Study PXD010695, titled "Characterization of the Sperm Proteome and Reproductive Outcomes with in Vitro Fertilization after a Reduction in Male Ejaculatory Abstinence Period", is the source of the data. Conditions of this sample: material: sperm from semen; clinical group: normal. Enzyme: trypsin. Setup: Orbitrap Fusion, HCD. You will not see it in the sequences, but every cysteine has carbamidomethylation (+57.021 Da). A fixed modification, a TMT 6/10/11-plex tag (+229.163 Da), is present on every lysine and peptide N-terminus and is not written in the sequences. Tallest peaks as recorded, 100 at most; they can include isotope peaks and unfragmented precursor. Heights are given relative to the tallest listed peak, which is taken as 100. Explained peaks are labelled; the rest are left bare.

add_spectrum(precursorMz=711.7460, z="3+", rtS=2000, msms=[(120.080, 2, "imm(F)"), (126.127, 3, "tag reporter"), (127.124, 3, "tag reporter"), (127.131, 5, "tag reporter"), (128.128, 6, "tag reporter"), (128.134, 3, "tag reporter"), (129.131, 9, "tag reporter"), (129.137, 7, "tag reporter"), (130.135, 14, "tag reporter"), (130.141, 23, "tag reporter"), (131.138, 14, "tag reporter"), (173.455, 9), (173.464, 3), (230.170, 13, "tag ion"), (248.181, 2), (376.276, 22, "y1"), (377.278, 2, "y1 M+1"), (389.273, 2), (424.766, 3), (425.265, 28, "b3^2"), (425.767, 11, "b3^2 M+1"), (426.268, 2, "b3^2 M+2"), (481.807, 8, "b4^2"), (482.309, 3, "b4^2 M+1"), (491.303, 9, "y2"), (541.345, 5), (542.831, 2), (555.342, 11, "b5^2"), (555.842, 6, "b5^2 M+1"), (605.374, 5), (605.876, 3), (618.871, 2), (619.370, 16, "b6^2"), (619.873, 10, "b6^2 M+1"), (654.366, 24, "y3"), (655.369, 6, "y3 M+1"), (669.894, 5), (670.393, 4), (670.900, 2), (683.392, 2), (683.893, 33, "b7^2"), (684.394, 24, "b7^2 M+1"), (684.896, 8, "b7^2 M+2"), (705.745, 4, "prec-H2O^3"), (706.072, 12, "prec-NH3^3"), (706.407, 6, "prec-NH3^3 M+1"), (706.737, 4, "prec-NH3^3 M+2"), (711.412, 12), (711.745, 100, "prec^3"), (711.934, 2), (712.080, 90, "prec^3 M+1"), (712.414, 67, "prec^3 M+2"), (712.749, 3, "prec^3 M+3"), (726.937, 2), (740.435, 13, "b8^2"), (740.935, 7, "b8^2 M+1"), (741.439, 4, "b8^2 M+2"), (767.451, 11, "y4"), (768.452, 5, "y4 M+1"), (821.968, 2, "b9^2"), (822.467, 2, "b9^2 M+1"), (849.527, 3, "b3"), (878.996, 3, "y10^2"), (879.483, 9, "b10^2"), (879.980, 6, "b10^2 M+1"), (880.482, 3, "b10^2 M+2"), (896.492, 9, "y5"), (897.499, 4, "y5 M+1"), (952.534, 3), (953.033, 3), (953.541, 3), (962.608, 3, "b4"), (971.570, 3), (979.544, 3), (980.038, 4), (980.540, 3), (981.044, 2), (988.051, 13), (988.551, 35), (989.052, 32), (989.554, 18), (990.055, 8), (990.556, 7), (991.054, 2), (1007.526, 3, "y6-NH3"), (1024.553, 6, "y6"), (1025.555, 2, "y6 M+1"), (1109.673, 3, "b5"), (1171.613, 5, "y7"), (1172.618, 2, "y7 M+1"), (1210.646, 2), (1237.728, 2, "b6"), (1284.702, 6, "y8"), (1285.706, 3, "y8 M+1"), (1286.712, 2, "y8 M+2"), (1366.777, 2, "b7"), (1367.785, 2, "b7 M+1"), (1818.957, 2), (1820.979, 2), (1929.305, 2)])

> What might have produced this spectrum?
FKDIFQEIYDK
Match probability: 0.99
Other candidates: -

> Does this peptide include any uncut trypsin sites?
Total missed: 1 (after K2).